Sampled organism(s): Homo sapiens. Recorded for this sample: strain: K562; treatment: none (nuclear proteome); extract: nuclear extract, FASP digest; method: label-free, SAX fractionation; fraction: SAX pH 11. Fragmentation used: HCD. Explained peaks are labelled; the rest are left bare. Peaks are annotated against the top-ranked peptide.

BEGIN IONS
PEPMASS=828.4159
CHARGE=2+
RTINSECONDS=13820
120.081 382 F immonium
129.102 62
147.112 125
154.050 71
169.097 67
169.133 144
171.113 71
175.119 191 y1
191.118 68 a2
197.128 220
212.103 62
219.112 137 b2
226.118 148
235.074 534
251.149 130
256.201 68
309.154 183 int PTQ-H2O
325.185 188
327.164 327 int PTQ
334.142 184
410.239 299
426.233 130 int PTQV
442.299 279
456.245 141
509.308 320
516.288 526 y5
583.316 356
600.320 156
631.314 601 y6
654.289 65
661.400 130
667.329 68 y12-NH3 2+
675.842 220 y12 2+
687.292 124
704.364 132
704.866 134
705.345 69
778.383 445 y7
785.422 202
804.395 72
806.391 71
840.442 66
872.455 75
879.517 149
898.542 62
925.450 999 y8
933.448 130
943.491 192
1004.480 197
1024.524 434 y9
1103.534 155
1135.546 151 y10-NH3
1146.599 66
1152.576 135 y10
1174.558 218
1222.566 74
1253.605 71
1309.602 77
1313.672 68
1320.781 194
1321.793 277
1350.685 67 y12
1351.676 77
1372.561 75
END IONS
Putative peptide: FASPTQVFFN[Deamidated]GANVR
Probability correct: 90%
Calculated monoisotopic mass: 1654.8104 Da | Precursor mass error: +4.2 ppm | Bonds covered: 9 of 14 | Protein match: ATP synthase F(1) complex subunit delta, mitochondrial (ATP5F1D, P30049) | Residues: 42-56 | Precursor neutral mass: 1654.817 Da | Order not fixed by the main ion series: F1-A2, P4-T5, G11-V14